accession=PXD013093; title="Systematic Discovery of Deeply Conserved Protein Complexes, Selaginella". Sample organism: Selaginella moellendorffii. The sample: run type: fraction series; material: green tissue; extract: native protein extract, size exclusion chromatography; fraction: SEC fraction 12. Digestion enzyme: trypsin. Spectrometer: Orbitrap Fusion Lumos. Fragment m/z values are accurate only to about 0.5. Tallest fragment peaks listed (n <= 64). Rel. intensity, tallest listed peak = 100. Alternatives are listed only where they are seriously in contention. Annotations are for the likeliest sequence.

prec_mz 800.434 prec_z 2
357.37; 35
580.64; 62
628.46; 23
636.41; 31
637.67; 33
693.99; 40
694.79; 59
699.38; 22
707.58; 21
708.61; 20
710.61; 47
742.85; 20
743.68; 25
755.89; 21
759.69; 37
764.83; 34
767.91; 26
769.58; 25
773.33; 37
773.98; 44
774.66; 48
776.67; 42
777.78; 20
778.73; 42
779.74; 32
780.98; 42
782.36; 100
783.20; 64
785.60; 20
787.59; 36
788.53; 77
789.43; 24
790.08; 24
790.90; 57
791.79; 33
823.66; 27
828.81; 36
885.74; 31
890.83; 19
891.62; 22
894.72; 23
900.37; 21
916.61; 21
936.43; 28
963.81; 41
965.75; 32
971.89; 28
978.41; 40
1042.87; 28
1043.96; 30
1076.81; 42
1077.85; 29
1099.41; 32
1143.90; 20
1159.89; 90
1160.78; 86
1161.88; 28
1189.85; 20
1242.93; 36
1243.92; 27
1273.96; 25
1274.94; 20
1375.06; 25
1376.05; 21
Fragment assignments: -
Sequence: none found